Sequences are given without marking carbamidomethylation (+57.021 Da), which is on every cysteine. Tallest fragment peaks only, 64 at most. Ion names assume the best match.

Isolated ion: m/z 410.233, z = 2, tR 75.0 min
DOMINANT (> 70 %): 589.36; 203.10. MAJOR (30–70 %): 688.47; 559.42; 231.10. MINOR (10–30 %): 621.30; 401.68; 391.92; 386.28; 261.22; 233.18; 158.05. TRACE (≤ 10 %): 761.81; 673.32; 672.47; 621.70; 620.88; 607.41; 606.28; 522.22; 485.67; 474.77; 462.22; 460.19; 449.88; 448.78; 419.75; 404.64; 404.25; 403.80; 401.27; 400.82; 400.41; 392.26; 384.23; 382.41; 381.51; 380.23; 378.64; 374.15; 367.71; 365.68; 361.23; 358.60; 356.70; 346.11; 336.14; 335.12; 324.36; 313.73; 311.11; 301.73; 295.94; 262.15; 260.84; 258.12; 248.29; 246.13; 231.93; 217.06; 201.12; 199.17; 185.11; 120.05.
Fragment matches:
- y2 +TK, 248.29
- y3 +I, 361.23
- y5 +DL, 589.36
- y6 +V, 688.47
- b2 +MV, 231.10
- b3 +D, 346.11
- b6 +LIT, 673.32
- a2, 203.10
- precursor-18^2, 401.27
Best match: MVDLITK
P(correct): 0.99
Explained intensity: 50%
Bonds covered: 6 of 6
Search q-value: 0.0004
Source protein: fructose-bisphosphate aldolase (AB1Y20_017193, A0AB34IAX9)
Protein positions: 99-105
Taxon: Prymnesium parvum
Neutral mass: 818.451 Da

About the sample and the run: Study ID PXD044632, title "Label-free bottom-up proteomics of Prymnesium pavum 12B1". Sample species: Prymnesium parvum. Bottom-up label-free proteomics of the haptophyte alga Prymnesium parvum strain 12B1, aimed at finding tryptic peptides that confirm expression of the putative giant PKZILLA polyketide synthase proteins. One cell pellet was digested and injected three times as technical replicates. Sample details: strain: 12B1; material: lyophilized cell pellet; extract: tryptic peptides (urea/SDS lysate). The proteins underwent trypsin digestion. Instrument and fragmentation method: Orbitrap Fusion, CID. Fragments were measured at unit resolution, so match them within 0.5 m/z.